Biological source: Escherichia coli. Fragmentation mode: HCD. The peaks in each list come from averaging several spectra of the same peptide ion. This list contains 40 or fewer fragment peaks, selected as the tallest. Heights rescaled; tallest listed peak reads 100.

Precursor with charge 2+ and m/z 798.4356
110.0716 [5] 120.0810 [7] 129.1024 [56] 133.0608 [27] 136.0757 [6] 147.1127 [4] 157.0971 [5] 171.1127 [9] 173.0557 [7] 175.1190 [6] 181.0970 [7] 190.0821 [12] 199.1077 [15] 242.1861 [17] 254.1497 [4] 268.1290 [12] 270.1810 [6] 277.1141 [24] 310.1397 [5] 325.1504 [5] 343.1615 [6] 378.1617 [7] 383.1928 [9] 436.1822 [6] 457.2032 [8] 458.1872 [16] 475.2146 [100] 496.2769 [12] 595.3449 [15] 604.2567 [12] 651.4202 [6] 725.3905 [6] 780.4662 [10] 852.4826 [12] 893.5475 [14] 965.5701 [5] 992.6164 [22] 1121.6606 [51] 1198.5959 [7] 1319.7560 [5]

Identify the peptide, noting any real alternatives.
  GVLKPGVELVEPTSGN, 99%

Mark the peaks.
  133.0608 y(1) +N
  190.0821 y(2) +G
  277.1141 y(3) +S
  378.1617 y(4) +T
  475.2146 y(5) +P
  604.2567 y(6) +E
  1198.5959 y(12)
  157.0971 b(2) +GV
  270.1810 b(3) +L
  651.4202 b(7)
  780.4662 b(8) +E
  893.5475 b(9) +L
  992.6164 b(10) +V
  1121.6606 b(11) +E
  1319.7560 b(13) +PT
  173.0557 y(2)-NH3
  457.2032 y(5)-H2O
  458.1872 y(5)-NH3
  129.1024 a(2)
  242.1861 a(3)
  171.1127 int(PT-CO)
  181.0970 int(PT-H2O)
  199.1077 int(PT)
  254.1497 int(PGV)
  343.1615 int(PTSG)
  383.1928 int(PGVE)
  496.2769 int(PGVEL)
  595.3449 int(PGVELV)

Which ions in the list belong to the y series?
y1, y2, y3, y4, y5, y6 and y12.

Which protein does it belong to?
Cysteine synthase A (cysK, P0ABK5), residues 57 to 72.

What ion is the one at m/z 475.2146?
The peak at m/z 475.2146 belongs to y(5), i.e. the last 5 residues (PTSGN), charge 1+.

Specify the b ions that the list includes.
b2, b3, b7, b8, b9, b10, b11 and b13.